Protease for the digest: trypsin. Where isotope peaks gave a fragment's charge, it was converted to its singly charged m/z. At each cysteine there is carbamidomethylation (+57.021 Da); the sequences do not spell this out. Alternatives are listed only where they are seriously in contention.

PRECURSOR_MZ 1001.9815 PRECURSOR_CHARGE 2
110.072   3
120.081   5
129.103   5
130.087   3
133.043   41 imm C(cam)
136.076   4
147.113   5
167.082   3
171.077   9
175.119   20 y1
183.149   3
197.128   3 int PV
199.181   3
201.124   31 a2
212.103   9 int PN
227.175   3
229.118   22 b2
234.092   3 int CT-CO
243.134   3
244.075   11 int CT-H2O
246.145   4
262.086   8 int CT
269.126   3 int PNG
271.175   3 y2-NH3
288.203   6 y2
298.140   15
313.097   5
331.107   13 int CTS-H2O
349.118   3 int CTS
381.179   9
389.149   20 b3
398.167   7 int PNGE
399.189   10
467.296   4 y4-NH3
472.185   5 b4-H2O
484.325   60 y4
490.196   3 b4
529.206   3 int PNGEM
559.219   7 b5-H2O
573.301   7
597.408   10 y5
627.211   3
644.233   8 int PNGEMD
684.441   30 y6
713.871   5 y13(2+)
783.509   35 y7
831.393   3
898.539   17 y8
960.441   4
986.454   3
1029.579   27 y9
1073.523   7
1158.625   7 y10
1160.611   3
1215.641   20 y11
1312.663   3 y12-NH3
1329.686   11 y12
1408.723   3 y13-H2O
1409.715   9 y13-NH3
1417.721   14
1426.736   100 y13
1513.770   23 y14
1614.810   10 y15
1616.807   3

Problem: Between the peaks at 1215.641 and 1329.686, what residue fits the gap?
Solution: The gap comes to 114.045. The residue that fits is asparagine (N), residue mass 114.043.

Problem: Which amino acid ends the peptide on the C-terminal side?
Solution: R (arginine).

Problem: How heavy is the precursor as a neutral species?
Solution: Mass (neutral) 2001.948 Da, computed as (m/z − 1.00728) × 2.

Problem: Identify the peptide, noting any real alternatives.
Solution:
#1 DICTSPNGEMDVSLPVLR, very high, 99%

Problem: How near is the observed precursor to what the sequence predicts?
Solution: The m/z should be 1001.9823 in theory, so the error is -0.8 ppm.

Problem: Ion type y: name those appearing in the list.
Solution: y1, y2, y4, y5, y6, y7, y8, y9, y10, y11, y12, y13, y14 and y15.

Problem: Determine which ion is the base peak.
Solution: Assignment for m/z 1426.736: y13, i.e. the last 13 residues (PNGEMDVSLPVLR), charge 1+.